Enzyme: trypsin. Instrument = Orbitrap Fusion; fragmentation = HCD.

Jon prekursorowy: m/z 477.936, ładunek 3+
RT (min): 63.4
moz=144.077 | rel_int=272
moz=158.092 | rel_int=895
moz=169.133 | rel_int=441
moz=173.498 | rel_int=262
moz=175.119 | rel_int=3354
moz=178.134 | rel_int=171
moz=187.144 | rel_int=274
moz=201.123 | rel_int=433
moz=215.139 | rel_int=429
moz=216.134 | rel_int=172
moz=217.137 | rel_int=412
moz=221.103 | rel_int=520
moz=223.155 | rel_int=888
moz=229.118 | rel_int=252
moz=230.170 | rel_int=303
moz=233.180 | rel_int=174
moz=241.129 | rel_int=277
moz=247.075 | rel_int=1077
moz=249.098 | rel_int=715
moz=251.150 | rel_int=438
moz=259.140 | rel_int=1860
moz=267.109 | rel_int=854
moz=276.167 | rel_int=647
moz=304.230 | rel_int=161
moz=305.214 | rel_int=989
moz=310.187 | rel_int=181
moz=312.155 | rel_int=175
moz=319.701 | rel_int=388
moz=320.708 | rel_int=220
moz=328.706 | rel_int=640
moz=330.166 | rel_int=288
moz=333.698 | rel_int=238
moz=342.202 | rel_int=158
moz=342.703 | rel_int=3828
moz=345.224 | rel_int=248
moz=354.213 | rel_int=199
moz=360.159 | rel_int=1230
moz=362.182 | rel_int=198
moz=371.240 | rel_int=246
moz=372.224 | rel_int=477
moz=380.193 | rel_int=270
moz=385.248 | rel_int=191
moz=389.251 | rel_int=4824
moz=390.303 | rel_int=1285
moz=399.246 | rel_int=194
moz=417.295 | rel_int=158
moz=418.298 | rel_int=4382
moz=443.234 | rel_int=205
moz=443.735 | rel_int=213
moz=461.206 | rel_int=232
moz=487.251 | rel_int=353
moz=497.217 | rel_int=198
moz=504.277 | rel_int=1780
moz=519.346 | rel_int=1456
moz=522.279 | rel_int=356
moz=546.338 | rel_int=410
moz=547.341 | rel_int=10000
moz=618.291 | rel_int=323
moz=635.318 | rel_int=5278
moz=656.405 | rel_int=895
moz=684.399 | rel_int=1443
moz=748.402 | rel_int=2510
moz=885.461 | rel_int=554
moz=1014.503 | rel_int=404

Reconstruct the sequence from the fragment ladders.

Precursor: m/z 477.936; charge: 3+; neutral mass: 1430.786 Da.

Stepping through the y ions from the C-terminus, beginning from water plus a proton (19.018):
y1 175.119: +156.101 = R
y2 276.167: +101.048 = T
y3 389.251: +113.084 = L/I
y4 504.277: +115.026 = D
y5 635.318: +131.041 = M
y6 748.402: +113.084 = L/I
y7 885.461: +137.059 = H
y8 1014.503: +129.042 = E
The whole peptide (MH+) lies 417.29 above the last y ion, matching L/I with the terminal +304.21

Starting from a proton (1.007), the b series reads from the N-terminus:
b1 418.298: +417.291 = L/I with the terminal +304.21
b2 547.341: +129.043 = E
b3 684.399: +137.058 = H

The peptide in the match is [TMTpro]-LEHIMDLTR, at 1430.788 Da by calculation. The masses do not tell L from I, so that choice is not read from the ladders.

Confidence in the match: confident, 99%
Assignments: 547.341 -> b2+, 635.318 -> y5+, 389.251 -> y3+, 418.298 -> b1+, 342.703 -> b3++, 175.119 -> y1+, 748.402 -> y6+, 259.140 -> y2-NH3+, 504.277 -> y4+, 519.346 -> a2+, 684.399 -> b3+, 390.303 -> a1+, 360.159 -> internal-IMD, 247.075 -> internal-MD, 305.214 -> whole tag, 158.092 -> y1-NH3+, 656.405 -> a3+, 223.155 -> internal-HI-CO, 267.109 -> internal-EH, 249.098 -> internal-EH-H2O, 276.167 -> y2+, 885.461 -> y7+, 372.224 -> y3-NH3+, 251.150 -> internal-HI, 201.123 -> internal-DL-CO, 215.139 -> internal-LT, 1014.503 -> y8+, 522.279 -> b6++, 487.251 -> y4-NH3+, 618.291 -> y5-NH3+, 330.166 -> internal-DLT, 187.144 -> internal-LT-CO, 380.193 -> internal-EHI, 229.118 -> internal-DL, 371.240 -> y3-H2O+, 333.698 -> b3-H2O++, 461.206 -> internal-MDLT, 443.735 -> y7++ iso1, 443.234 -> y7++, 362.182 -> internal-EHI-H2O, 497.217 -> internal-HIMD, 399.246 -> b4++, 312.155 -> internal-DLT-H2O